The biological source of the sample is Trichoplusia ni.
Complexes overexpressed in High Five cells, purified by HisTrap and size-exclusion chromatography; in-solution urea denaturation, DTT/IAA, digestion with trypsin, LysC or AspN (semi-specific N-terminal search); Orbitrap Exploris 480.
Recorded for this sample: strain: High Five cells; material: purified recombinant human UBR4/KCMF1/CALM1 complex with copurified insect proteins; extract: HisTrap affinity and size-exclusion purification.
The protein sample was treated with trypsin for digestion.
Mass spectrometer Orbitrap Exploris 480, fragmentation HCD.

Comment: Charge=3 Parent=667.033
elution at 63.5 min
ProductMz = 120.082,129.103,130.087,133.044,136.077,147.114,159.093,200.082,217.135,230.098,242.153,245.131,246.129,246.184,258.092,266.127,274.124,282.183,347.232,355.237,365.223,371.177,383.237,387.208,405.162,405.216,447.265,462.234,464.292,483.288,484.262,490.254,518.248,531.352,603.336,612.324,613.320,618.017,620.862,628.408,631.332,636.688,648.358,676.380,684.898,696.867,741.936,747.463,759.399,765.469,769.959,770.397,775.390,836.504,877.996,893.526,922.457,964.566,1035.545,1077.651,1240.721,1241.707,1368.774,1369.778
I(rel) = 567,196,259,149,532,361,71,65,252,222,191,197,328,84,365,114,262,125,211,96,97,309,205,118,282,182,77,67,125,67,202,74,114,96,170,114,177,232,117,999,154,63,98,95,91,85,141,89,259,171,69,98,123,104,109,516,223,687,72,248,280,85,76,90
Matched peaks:
m/z 147.114: y1
m/z 246.184: y2
m/z 347.232: y3
m/z 531.352: y5
m/z 628.408: y6
m/z 765.469: y7
m/z 383.237: y7^2+
m/z 836.504: y8
m/z 893.526: y9
m/z 447.265: y9^2+
m/z 964.566: y10
m/z 1077.651: y11
m/z 1240.721: y12
m/z 620.862: y12^2+
m/z 1368.774: y13
m/z 684.898: y13^2+
m/z 877.996: y16^2+
m/z 618.017: y17^3+
m/z 245.131: b2
m/z 405.162: b3
m/z 518.248: b4
m/z 631.332: b5
m/z 759.399: b6
m/z 922.457: b7
m/z 1035.545: b8
m/z 770.397: b14^2+
m/z 129.103: y1-18
m/z 130.087: y1-17
m/z 747.463: y7-18
m/z 676.380: y13-17^2+
m/z 613.320: b5-18
m/z 217.135: a2
m/z 490.254: a4
m/z 603.336: a5
m/z 230.098: internal PC(+57.02)-28
m/z 242.153: internal LQ
m/z 246.129: internal C(+57.02)L-28
m/z 258.092: internal PC(+57.02)
m/z 266.127: internal GAH
m/z 274.124: internal C(+57.02)L
m/z 282.183: internal PAL
m/z 355.237: internal LLQ
m/z 371.177: internal PC(+57.02)L
m/z 387.208: internal C(+57.02)LL
m/z 405.216: internal LQY
m/z 484.262: internal PC(+57.02)LL
m/z 612.324: internal PC(+57.02)LLQ
m/z 775.390: internal PC(+57.02)LLQY
m/z 120.082: immonium F
m/z 133.044: immonium C(cam)
m/z 136.077: immonium Y
m/z 1369.778: y13 M+1
Match: FPC(+57.02)LLQYLAGAHPALTVK (99%)
Modifications: carbamidomethylation on C3 | Molecular formula: C94H147N23O23S | Intensity explained: 92% | Bonds covered: 17 of 17 | Protein match: Uncharacterized protein LOC113496134 (LOC113496134, A0A7E5VRY9) | Taxon: Trichoplusia ni